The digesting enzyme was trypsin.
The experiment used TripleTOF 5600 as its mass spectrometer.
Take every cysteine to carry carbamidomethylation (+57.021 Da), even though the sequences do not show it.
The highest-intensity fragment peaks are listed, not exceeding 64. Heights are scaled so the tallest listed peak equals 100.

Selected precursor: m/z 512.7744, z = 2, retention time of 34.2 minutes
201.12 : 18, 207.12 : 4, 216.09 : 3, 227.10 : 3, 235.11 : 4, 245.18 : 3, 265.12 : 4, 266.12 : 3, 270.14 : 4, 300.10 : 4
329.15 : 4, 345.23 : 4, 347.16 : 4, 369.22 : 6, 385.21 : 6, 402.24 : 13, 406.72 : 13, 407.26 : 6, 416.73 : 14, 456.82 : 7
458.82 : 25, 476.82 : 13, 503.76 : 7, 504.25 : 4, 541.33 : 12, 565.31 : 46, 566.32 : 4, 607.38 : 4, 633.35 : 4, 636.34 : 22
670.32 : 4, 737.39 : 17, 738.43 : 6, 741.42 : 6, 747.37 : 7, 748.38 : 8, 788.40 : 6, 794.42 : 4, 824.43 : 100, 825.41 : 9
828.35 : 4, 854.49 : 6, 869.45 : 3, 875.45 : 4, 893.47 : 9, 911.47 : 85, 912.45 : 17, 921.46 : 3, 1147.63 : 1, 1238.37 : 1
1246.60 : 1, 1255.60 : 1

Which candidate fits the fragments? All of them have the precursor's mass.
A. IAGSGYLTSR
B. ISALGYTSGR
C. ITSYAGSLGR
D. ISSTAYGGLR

Best fit: D
b and y ions with a match: 1 for A, 3 for B, 2 for C and 8 for D.

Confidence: almost certain
Ion assignments: y3+ at 345.23; y4+ at 402.24; y5+ at 565.31; y6+ at 636.34; y7+ at 737.39; y8+ at 824.43; y9+ at 911.47; b2+ at 201.12; b3-H2O+ at 270.14; precursor-H2O++ at 503.76; precursor-NH3++ at 504.25; int. AY at 235.11